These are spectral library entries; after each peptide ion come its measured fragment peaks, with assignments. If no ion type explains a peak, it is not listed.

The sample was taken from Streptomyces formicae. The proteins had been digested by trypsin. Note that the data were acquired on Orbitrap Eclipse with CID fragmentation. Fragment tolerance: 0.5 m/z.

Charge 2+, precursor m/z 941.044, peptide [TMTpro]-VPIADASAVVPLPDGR
376.28;96 [a1+]
404.26;303 [b1+]
444.28;23 [y4+]
614.44;47 [b3+]
654.38;203 [y6+]
655.28;26 [y6+ isotope]
685.44;20 [b4+]
753.43;74 [y7+]
800.49;137 [b5+]
852.54;36 [y8+]
871.57;23 [b6+]
923.46;100 [y9+]
924.33;14 [y9+ isotope]
958.49;18 [b7+]
1010.51;25 [y10+]
1029.58;39 [b8+]
1081.60;208 [y11+]
1082.54;34 [y11+ isotope]
1128.61;107 [b9+]
1196.60;49 [y12+]
1227.72;233 [b10+]
1228.65;29 [b10+ isotope]
1267.65;92 [y13+]
1437.82;43 [b12+]
1477.78;999 [y15+]
1478.75;220 [y15+ isotope]
1649.88;52 [b14+]
Estimated confidence: 0.99